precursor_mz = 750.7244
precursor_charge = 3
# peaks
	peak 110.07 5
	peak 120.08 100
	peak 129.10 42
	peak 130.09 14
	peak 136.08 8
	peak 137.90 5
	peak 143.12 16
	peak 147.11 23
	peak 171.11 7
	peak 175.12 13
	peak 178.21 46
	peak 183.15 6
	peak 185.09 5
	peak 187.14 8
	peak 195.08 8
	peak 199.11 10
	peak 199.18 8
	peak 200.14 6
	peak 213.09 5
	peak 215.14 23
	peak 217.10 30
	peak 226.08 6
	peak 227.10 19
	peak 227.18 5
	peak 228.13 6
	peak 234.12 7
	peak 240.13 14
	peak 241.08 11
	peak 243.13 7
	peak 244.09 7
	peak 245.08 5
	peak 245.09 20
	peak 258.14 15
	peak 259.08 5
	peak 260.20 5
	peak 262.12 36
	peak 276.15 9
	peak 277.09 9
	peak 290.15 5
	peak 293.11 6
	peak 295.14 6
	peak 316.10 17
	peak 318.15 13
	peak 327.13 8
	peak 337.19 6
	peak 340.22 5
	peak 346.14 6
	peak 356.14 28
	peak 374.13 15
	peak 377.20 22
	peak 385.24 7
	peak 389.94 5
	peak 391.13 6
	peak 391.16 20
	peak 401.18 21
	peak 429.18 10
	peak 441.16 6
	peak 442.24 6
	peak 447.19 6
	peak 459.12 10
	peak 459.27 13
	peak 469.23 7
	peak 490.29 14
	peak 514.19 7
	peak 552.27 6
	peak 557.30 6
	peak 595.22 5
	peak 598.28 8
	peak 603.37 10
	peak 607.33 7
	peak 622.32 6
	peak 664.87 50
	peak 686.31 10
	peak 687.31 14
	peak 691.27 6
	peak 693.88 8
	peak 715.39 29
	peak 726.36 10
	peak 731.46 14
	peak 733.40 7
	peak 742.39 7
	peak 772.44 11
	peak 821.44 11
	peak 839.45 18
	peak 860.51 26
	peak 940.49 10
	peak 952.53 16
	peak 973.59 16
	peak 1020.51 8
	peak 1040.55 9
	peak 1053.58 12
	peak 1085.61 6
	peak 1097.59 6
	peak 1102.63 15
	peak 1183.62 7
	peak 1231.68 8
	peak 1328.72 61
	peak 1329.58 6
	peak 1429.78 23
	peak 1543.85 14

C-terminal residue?
That is lysine (K).

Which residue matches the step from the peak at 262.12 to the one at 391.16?
Subtraction gives 129.04, which matches the residue mass of glutamate (E) (129.04).

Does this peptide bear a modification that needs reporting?
Yes, it carries oxidation on M4.

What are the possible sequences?
FNEM[Oxidation]GIITPEEIEKLITEK
Posterior probability: 99%

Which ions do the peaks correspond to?
y(1) = 147.11, y(2) = 276.15, y(3) = 377.20, y(4) = 490.29, y(5) = 603.37, y(6) = 731.46, y(7) = 860.51, y(8) = 973.59, y(9) = 1102.63, y(10) = 1231.68, y(11) = 1328.72, y(11)²⁺ = 664.87, y(12) = 1429.78, y(12)²⁺ = 715.39, b(2) = 262.12, b(3) = 391.16, b(5) = 595.22, y(1)-H2O = 129.10, y(1)-NH3 = 130.09, y(2)-H2O = 258.14, y(9)-NH3 = 1085.61, y(10)-H2O²⁺ = 607.33, b(2)-NH3 = 245.09, b(3)-NH3 = 374.13, b(6)-NH3 = 691.27, a(2) = 234.12, int. GI-CO = 143.12, int. GI = 171.11, int. IT-CO = 187.14, int. TP = 199.11, int. II-CO = 199.18, int. IT = 215.14, int. NE-H2O = 226.08, int. PE = 227.10, int. II = 227.18, int. EI = 243.13, int. NE = 244.09, int. EM[Oxidation]-H2O = 259.08, int. EM[Oxidation] = 277.09, int. M[Oxidation]GI = 318.15, int. PEE = 356.14, int. GIIT = 385.24, int. NEM[Oxidation] = 391.13, int. EM[Oxidation]GI = 447.19, int. PEEI = 469.23, int. PEEIE = 598.28, int. PEEIEK = 726.36, F immonium = 120.08

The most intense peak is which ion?
The ion F immonium gives the peak at m/z 120.08; it corresponds to the immonium ion of phenylalanine.

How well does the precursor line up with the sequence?
Taking 750.7240 as the calculated m/z, the error equals +0.6 ppm.